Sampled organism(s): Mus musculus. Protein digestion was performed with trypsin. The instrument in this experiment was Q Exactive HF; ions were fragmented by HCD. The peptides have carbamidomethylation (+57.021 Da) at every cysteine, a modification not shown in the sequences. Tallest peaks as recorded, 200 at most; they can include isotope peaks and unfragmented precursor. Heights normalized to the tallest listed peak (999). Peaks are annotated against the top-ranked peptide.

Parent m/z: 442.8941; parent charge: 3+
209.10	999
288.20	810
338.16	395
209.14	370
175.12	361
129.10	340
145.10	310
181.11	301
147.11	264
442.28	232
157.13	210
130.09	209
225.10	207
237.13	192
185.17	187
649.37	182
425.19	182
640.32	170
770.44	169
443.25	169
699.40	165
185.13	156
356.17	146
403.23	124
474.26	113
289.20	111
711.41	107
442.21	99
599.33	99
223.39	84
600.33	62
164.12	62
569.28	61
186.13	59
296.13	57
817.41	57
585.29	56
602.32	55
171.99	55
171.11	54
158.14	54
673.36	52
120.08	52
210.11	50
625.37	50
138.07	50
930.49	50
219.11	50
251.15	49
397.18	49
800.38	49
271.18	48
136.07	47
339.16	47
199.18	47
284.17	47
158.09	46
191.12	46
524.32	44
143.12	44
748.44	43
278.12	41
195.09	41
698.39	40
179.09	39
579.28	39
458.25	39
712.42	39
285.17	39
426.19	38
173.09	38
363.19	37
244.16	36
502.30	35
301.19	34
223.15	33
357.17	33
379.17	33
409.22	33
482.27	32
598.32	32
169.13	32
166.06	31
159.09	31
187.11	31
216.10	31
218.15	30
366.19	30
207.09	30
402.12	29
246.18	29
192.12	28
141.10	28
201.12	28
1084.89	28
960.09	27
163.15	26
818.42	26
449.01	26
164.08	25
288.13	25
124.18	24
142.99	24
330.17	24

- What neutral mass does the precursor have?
  1325.660 Da, from (m/z − 1.00728) × 3.

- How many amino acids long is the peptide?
  Length: 12 residues.

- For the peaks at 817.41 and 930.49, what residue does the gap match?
  A residue mass of 113.08, that of leucine or isoleucine (L/I), matches the observed gap of 113.08.

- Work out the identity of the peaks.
  288.20 y2; 175.12 y1; 145.10 a2; 403.23 y3; 474.26 y4; 289.20 y2 13C; 569.28 y10-NH3^2; 296.13 int. ASH; 817.41 y7; 585.29 y5-NH3; 602.32 y5; 930.49 y8; 397.18 b4; 800.38 y7-NH3; 271.18 y2-NH3; 158.09 y1-NH3; 278.12 int. ASH-H2O; 579.28 b6-H2O; 173.09 b2; 363.19 b7^2; 379.17 b4-H2O; 409.22 y7^2; 818.42 y7 13C

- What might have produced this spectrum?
  TASHLSQQADLR (very strong)

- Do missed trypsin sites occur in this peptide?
  No, none.

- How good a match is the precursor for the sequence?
  The calculated m/z is 442.8969, so the error is -6.3 ppm.